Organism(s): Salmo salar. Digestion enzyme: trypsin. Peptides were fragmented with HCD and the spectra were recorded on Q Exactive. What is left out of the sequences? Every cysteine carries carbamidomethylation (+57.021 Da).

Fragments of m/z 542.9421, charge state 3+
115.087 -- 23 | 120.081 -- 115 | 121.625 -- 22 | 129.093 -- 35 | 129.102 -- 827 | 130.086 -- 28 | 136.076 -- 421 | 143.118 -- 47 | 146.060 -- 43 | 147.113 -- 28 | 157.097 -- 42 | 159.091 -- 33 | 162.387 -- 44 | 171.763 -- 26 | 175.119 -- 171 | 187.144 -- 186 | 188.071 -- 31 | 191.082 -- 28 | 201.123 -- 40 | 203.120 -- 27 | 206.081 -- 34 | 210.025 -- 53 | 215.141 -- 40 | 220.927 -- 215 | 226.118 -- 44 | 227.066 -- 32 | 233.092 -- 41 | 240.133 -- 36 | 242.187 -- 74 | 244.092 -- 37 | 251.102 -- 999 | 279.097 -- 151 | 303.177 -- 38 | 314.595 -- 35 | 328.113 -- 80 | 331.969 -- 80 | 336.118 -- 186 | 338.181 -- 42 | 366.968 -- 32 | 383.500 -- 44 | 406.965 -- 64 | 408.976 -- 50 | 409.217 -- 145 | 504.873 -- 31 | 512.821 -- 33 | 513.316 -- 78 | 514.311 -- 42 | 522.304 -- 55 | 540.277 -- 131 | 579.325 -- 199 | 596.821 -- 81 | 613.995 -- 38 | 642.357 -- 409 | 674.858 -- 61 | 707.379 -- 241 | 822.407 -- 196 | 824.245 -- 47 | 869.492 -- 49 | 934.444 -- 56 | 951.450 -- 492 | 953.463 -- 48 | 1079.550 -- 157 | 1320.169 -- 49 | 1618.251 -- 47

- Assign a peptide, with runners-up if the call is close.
  DYGVLKEDQGIAYR
Confidence: confident

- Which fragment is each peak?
  129.102 (internal GV-CO) | 136.076 (immonium Y) | 157.097 (internal GV) | 175.119 (y1) | 242.187 (internal LK) | 244.092 (internal DQ) | 251.102 (a2) | 279.097 (b2) | 336.118 (b3) | 338.181 (y2) | 409.217 (y3) | 522.304 (y4) | 540.277 (y9^2) | 579.325 (y5) | 596.821 (y10^2) | 674.858 (y12^2) | 707.379 (y6) | 822.407 (y7) | 951.450 (y8) | 1079.550 (y9)

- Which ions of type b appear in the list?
  b2 and b3.